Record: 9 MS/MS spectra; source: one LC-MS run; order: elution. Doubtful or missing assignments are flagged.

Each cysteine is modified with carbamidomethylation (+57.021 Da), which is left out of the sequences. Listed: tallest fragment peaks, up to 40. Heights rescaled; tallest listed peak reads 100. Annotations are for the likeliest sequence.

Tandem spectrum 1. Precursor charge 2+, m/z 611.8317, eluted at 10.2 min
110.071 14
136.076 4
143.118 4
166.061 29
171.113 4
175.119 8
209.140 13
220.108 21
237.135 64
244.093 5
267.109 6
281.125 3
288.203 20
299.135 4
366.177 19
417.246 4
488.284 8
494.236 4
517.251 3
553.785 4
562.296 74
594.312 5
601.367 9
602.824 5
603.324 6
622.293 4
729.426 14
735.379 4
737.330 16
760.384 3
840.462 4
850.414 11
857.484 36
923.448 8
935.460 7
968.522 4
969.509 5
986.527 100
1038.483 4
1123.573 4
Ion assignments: y1 175.119, y2 288.203, y3 417.246, y4 488.284, y5 601.367, y6 729.426, y7 857.484, y8 986.527, y9^2 562.296, b2 237.135, b3 366.177, b4 494.236, b5 622.293, b6 735.379, b8 935.460, y7-NH3 840.462, y8-H2O 968.522, y8-NH3 969.509, y9-NH3^2 553.785, a2 209.140, p-H2O^2 602.824, internal-HE 267.109, H immonium 110.071, p-H2O^2 M+1 603.324
First choice: VHEQQLAEIR
How sure: 99%
Mass error: +1.8 ppm
Bond coverage: 9 of 9
Likely also present: ADGMISEASDTK/2 at m/z 612.77, with b3 244.093, y7 737.330, y8 850.414, y10 1038.483

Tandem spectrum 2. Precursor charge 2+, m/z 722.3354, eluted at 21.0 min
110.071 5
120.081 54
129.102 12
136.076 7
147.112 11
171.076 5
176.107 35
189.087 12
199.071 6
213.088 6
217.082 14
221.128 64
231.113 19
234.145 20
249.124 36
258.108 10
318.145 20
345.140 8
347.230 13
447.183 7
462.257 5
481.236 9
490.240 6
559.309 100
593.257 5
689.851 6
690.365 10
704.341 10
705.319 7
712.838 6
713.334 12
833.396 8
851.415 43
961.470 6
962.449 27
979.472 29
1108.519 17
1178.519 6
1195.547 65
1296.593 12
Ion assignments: y1 147.112, y2 234.145, y3 347.230, y4 462.257, y5 559.309, y7 851.415, y8 979.472, y8^2 490.240, y9 1108.519, y10 1195.547, y11 1296.593, b2 249.124, b5 593.257, y1-H2O 129.102, y7-H2O 833.396, y8-H2O 961.470, y8-NH3 962.449, y8-H2O^2 481.236, y10-NH3 1178.519, b2-H2O 231.113, b3-H2O 318.145, b4-H2O 447.183, a2 221.128, p-H2O^2 713.334, internal-TS-H2O 171.076, internal-TS 189.087, internal-SE-H2O 199.071, internal-PD 213.088, internal-SE 217.082, internal-EQ 258.108, internal-SEQ 345.140, F immonium 120.081, Y immonium 136.076
First choice: FTSEQEYPDLSK
How sure: 99%
Mass error: -0.2 ppm
Bond coverage: 10 of 11

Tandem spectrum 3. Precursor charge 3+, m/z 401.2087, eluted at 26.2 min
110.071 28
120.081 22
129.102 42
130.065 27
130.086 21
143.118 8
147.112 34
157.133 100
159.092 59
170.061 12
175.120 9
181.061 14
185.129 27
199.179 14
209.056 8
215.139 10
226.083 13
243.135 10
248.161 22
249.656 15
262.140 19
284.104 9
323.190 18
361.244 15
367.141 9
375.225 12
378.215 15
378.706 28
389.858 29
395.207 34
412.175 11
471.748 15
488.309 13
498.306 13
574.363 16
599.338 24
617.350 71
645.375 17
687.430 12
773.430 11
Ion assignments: y1 147.112, y2 248.161, y3 361.244, y4 498.306, y4^2 249.656, y5 645.375, y5^2 323.190, y6 773.430, y1-H2O 129.102, y1-NH3 130.086, y6-H2O^2 378.215, y6-NH3^2 378.706, y7-NH3^2 471.748, b2-NH3 226.083, p-H2O^3 395.207, internal-LT 215.139, H immonium 110.071, F immonium 120.081, W immonium 159.092
First choice: QNWQFHLTK
How sure: 99%
Mass error: +0.2 ppm
Bond coverage: 6 of 8

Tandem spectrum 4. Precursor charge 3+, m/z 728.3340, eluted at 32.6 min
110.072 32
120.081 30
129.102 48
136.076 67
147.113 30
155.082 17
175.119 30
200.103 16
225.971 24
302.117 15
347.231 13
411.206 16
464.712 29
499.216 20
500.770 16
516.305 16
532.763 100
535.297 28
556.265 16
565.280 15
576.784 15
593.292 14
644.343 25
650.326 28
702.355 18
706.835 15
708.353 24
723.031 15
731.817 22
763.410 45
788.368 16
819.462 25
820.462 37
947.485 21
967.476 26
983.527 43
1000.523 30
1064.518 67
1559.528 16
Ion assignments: y1 175.119, y4 535.297, y5 650.326, y6 763.410, y8 967.476, y9 1064.518, y9^2 532.763, b2 200.103, y9-CH4SO 1000.523, internal-PGM(ox) 302.117, F immonium 120.081
First choice: QATQGPCTTSSPGM(ox)LDFVNR
How sure: 90%
Mass error: +0.9 ppm
Bond coverage: 7 of 19

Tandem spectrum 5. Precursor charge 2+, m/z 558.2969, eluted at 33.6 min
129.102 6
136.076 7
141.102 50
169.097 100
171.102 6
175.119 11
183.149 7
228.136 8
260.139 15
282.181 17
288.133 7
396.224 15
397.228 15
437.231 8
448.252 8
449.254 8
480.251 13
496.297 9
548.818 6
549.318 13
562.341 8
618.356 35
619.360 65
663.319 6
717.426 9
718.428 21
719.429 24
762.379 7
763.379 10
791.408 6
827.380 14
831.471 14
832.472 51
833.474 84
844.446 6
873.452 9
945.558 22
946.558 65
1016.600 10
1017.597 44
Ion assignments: y1 175.119, y6 791.408, y8^2 480.251, y7-H2O 844.446, a2 129.102
First choice: GVPADWTITR
How sure: 90%
Mass error: +1.9 ppm
Bond coverage: 3 of 9

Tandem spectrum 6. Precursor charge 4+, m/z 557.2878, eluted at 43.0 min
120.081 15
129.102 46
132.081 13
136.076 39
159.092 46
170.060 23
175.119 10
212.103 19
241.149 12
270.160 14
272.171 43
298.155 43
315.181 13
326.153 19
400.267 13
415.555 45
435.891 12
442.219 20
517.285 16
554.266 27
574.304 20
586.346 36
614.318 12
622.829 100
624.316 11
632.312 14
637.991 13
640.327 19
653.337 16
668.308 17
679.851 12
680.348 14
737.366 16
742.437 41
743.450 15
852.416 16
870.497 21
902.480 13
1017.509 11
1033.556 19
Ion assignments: y1 175.119, y2 272.171, y3 400.267, y4 586.346, y6 742.437, y7 870.497, y8 1033.556, y8^2 517.285, y9^2 574.304, y10^2 622.829, y10^3 415.555, y11^2 679.851, y12^2 737.366, y16^3 637.991, b2 315.181, b5 640.327, y10-NH3^2 614.318, b2-NH3 298.155, b17-H2O^2 1017.509, internal-NP 212.103, internal-PPM 326.153, internal-PPMID 554.266, internal-PPMIDN 668.308, Y immonium 136.076, W immonium 159.092, y11^2 M+1 680.348
First choice: WKPPMIDNPNYQGVWKPR
How sure: 99%
Mass error: +0.8 ppm
Bond coverage: 13 of 17

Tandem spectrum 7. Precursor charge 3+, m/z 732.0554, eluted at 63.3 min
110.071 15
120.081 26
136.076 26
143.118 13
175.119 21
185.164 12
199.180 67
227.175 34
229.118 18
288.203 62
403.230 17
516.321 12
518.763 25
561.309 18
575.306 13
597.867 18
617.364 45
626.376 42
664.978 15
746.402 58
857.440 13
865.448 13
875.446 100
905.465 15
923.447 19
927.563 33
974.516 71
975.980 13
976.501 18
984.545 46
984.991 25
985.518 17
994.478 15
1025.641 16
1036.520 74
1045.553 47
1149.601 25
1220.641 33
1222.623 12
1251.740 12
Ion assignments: y1 175.119, y2 288.203, y3 403.230, y5 617.364, y6 746.402, y7 875.446, y8 974.516, y9 1045.553, b2 227.175, b7 865.448, b9 1036.520, b9^2 518.763, b10 1149.601, b10^2 575.306, b11 1220.641, y7-H2O 857.440, y17-NH3^2 975.980, a2 199.180, internal-EV 229.118, H immonium 110.071
First choice: IIEVSHWGNIAVEETIDLR
How sure: 99%
Mass error: +0.6 ppm
Bond coverage: 11 of 18

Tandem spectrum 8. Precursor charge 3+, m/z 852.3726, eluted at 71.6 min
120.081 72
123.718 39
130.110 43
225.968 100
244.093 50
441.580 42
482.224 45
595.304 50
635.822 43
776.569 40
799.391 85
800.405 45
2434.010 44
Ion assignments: y3 482.224, y4 595.304, y6 799.391, b3 244.093, F immonium 120.081
First choice: GDAYFNTGDLMAEDQQGFICFR
How sure: 60%

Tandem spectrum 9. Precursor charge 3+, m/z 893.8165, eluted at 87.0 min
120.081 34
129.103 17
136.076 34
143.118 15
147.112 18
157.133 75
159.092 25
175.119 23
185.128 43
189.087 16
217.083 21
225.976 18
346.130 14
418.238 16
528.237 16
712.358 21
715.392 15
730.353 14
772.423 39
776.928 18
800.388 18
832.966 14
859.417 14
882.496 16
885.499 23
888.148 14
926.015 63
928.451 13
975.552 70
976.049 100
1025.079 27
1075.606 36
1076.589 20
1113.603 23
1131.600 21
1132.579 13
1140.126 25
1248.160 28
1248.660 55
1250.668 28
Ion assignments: y1 147.112, y7 715.392, y8 772.423, y9 885.499, y11 1113.603, y12 1250.668, y16^2 832.966, y17^2 882.496, y18^2 926.015, y19^2 975.552, y20^2 1025.079, y21^2 1075.606, y22^2 1140.126, y24^2 1248.160, b2 185.128, b7 730.353, b22^2 1131.600, y1-H2O 129.103, b7-H2O 712.358, a2 157.133, p-NH3^3 888.148, internal-ST 189.087, y19^2 M+1 976.049, y24^2 M+1 1248.660
First choice: ALSEETVVSVLSTLHEVLGPSLEAAK
How sure: 99%
Mass error: -3.8 ppm
Bond coverage: 15 of 25

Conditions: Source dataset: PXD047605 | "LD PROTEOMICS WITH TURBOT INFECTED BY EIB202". The sample was obtained from Scophthalmus maximus. Turbot were injected intraperitoneally with PBS, live Edwardsiella piscicida EIB202, or inactivated EIB202 to test how immune stimulation changes the liver lipid droplet proteome. Liver lipid droplets were isolated 48 hours after injection and analysed by label-free quantitative proteomics. Experimental condition: material: liver lipid droplets; time: 48 hours post-injection; treatment: PBS injection (control). Peptides were generated by digestion with trypsin. MS/MS on Q Exactive HF, fragmentation by HCD.